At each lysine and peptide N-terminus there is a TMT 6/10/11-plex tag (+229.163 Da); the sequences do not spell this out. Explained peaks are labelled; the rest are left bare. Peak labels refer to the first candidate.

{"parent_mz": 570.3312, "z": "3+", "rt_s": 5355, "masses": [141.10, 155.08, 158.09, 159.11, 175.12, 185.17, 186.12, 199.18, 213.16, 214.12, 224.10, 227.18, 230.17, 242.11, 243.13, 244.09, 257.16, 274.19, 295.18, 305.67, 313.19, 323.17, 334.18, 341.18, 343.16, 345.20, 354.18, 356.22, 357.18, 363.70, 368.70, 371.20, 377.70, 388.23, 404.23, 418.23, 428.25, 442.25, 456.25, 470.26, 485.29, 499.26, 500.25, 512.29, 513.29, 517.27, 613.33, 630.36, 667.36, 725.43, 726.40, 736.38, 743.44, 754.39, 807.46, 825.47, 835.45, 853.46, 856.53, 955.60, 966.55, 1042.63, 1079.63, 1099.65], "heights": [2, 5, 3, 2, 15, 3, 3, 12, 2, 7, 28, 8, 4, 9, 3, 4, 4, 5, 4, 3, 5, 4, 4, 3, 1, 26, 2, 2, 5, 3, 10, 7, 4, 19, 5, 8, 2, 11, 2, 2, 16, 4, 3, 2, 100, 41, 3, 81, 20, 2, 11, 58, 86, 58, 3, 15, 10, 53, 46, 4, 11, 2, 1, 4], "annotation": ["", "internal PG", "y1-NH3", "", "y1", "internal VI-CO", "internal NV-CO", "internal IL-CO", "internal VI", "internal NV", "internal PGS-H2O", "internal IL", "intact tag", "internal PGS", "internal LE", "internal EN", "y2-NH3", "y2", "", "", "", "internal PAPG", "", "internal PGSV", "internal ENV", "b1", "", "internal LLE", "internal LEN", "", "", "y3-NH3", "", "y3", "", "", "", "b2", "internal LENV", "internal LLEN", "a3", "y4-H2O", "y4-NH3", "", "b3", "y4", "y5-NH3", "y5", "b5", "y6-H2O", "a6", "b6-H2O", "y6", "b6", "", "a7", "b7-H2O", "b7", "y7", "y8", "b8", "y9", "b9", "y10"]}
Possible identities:
- DPAPGSVILLENVR (confidence 0.99)
Calculated mass: 1707.9722 Da
Error: -0.3 ppm
Share of listed intensity explained: 93%
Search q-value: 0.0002
Protein: Phosphoglycerate kinase (Pgk, Q01604)
Neutral mass: 1707.972 Da
Residues the ladder does not order: none

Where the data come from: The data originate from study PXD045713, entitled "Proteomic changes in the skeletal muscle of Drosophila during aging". The sample originates from Drosophila melanogaster. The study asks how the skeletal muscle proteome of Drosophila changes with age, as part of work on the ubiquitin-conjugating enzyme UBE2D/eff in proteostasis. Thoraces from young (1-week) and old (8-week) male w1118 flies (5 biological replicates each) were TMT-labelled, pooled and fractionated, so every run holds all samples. Experimental condition: run type: fraction series; strain: w1118; material: thorax (skeletal muscle), male; mixed conditions: age 1 week and 8 weeks; fraction: 13. Peptides were generated by digestion with trypsin. Mass spectrometer: Orbitrap Fusion. Fragmentation method: HCD.